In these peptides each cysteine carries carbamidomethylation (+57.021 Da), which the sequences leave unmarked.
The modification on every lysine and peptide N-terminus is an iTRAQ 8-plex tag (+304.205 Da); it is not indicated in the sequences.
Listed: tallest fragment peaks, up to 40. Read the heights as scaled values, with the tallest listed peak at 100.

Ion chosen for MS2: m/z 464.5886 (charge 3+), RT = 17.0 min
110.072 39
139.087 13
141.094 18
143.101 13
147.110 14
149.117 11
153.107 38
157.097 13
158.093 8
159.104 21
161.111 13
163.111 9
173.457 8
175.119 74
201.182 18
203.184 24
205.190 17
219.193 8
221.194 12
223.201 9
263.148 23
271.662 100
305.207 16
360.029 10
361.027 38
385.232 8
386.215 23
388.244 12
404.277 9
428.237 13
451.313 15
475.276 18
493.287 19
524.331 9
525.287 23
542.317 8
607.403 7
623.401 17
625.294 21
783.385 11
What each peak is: 175.119 (y1 +R) | 542.317 (y4 +PNR) | 271.662 (y4^2+) | 493.287 (b2 +TS) | 158.093 (y1-NH3) | 428.237 (y3-NH3) | 525.287 (y4-NH3) | 263.148 (y4-NH3^2+) | 475.276 (b2-H2O)
Proposed peptides:
1. TSLEDPNRR (0.90)
Modifications: only the fixed ones | Chemical formula: C50[13C]7H98N19[15N]O20 | Mass error: -2.3 ppm | Matched intensity: 37% | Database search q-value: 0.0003 | Observed mass: 1390.744 Da | Residues whose order the peaks leave open: T1-S2, L3-D5, P6-R8

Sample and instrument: Species sampled: Sus scrofa domesticus. Muscle lysed in SDS/urea buffer with PMSF, reduced with TCEP, alkylated with iodoacetamide, trypsin digested, iTRAQ 8-plex labelled, pooled and fractionated; nano-LC-MS/MS on an Orbitrap instrument. Recorded for this sample: run type: fraction series; strain: Duroc x Landrace x Large White crossbred; material: longissimus dorsi skeletal muscle; multiplexed diets: control (1.31% lysine), lysine deficiency (0.83% lysine), lysine rescue, pooled reference; fraction: 8. Proteins were proteolysed with trypsin. The measurements used Orbitrap Fusion as the mass spectrometer and HCD for fragmentation.